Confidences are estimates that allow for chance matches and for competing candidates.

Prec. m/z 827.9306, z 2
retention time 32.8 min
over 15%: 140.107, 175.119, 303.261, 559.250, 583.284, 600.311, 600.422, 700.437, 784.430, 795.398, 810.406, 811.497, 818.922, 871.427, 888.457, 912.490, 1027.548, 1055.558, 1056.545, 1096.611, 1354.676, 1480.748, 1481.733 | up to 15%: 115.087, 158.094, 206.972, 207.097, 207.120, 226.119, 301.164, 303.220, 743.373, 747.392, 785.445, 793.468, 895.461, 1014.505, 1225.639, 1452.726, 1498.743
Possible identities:
#1 GSREEK(prop)QK(prop)PQAER, highly likely
Modified residues: propionylation on K6 and propionylation on K8; Calculated monoisotopic mass: 1653.8434 Da; Bond coverage: 7 of 12; Protein: Elongation factor 1-gamma (EEF1G, P26641); Position in protein: 236-248; Organism: Homo sapiens; Precursor neutral mass: 1653.847 Da; Stretches of unproven order: G1-R3, P9-E12
Peaks accounted for: 175.119 y1, 600.311 y5, 818.922 p-H2O++, 1055.558 b8, 1096.611 y8, 784.430 y6, 1480.748 b12, 583.284 y5-NH3, 559.250 b5, 912.490 y7, 1027.548 a8, 1354.676 y10, 871.427 b7, 226.119 PQ internal, 1225.639 y9, 747.392 y11-NH3++, 743.373 b6, 301.164 b3, 158.094 y1-NH3, 895.461 y7-NH3

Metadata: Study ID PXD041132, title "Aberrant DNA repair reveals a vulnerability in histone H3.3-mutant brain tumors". The sample under study is from Homo sapiens. Sample conditions: strain: U2OS; material: cells (histone gel bands from total extract). Enzyme: trypsin. MS2 spectra: HCD, acquired on Q Exactive HF.